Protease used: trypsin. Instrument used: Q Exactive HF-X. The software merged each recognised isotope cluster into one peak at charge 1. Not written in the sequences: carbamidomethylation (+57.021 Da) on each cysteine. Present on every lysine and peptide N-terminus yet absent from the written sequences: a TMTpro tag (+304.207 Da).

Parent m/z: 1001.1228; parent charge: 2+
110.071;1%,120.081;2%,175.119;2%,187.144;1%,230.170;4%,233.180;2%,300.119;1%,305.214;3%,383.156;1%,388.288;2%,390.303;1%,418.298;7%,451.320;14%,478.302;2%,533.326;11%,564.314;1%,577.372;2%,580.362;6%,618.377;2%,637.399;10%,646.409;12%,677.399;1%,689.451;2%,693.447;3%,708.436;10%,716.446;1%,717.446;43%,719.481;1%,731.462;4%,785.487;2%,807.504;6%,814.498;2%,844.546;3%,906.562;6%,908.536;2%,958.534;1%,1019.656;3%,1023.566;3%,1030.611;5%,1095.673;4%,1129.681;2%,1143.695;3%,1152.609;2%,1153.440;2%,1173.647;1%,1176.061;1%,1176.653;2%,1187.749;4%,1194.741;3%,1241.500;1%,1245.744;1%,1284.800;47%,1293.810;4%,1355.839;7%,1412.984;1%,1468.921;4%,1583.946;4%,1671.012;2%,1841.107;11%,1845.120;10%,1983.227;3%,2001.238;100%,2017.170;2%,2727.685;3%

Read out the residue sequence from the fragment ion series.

A neutral mass of 2000.231 Da follows from the precursor at m/z 1001.1228 with charge 2+.

The y ions, taken from the C-terminus, build up from water plus a proton (19.018):
y1 451.320: +432.302 = K(+304.21)
y2 637.399: +186.079 = W
y3 708.436: +71.037 = A
y4 807.504: +99.068 = V
y6 1019.656: +212.152 = perhaps L/I + V (order unknown)
y8 1187.749: +168.093 = perhaps A + P (order unknown)
y9 1284.800: +97.051 = P
y10 1355.839: +71.039 = A
y11 1468.921: +113.082 = L/I
y12 1583.946: +115.025 = D
Last y ion to whole peptide (MH+): 417.29 = L/I with the terminal +304.21

b ladder, starting at 1.007 for a proton, read from the N-terminus:
b1 418.298: +417.291 = L/I with the terminal +304.21
b2 533.326: +115.028 = D
b3 646.409: +113.083 = L/I
b4 717.446: +71.037 = A
b5 814.498: +97.052 = P
b? 1095.673: +281.175 = a stretch of undetermined residues
b? 1194.741: +99.068 = V
b? 1293.810: +99.069 = V
What remains between the final b ion and the whole peptide (MH+, less water)? 689.42 = a stretch of undetermined residues

Given the precursor mass, the b ion at 1095.673 and the y ion at 1019.656 break bonds that are 113.08 apart: L/I

What the steps support is LDLAP[168.093]LVVAWK; they leave the rest open. L stands for leucine or isoleucine, which have the same mass.

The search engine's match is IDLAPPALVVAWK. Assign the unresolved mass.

168.093 Da is PA, whose residues add up to 168.090.
The peptide's calculated mass is 2000.232 Da.

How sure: confident
Assigned peaks:
m/z 451.320: y1
m/z 637.399: y2
m/z 708.436: y3
m/z 807.504: y4
m/z 1019.656: y6
m/z 1187.749: y8
m/z 1284.800: y9
m/z 1355.839: y10
m/z 1468.921: y11
m/z 1583.946: y12
m/z 418.298: b1
m/z 533.326: b2
m/z 646.409: b3
m/z 717.446: b4
m/z 814.498: b5
m/z 1095.673: b8
m/z 1194.741: b9
m/z 1293.810: b10
m/z 390.303: a1
m/z 689.451: a4
m/z 2001.238: prec
m/z 478.302: int. PPALV
m/z 577.372: int. PPALVV
m/z 305.214: cleaved tag